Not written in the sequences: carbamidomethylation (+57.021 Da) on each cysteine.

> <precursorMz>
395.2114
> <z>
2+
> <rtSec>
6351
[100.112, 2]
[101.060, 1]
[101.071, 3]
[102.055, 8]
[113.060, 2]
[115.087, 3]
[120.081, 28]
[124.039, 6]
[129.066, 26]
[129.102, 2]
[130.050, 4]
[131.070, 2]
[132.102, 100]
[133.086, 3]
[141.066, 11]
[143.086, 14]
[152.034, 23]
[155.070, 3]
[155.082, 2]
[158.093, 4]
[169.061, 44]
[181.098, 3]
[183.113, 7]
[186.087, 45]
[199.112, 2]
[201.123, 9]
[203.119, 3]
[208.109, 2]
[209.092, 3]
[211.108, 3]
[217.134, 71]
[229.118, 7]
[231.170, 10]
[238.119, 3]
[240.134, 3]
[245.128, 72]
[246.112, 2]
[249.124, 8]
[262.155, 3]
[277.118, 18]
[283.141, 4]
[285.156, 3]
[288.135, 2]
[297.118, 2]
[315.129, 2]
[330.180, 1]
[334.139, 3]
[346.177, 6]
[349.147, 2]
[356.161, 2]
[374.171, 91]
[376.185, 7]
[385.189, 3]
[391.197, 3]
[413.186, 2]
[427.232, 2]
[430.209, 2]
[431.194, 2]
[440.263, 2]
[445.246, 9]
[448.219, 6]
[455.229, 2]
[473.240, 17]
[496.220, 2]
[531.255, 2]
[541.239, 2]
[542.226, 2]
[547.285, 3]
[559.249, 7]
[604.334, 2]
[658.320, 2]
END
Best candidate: GQPFEVL
Probability: 0.90
Modified residues: none
Calculated monoisotopic mass: 788.4069 Da
Precursor mass error: +1.8 ppm
Share of listed intensity explained: 50%
Protein: Galectin-7 (LGALS7, P47929)
Residues: 84-90
Species: Homo sapiens
Precursor neutral mass: 788.408 Da
Peak labels:
101.071	imm Q
102.055	imm E
120.081	imm F
132.102	y1
158.093	a2
169.061	b2-NH3
186.087	b2
231.170	y2
283.141	b3
356.161	int. PFE-H2O
374.171	int. PFE
376.185	int. FEV
413.186	b4-NH3
430.209	b4
473.240	int. PFEV
531.255	a5
541.239	b5-H2O
542.226	b5-NH3
559.249	b5
604.334	y5
658.320	b6

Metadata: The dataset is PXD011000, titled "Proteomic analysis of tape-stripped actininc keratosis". Organism: Homo sapiens. The sample: material: skin stratum corneum (tape strip); clinical group: actinic keratosis lesion. Protein digestion was performed with trypsin. Acquisition details: instrument Q Exactive, fragmentation HCD.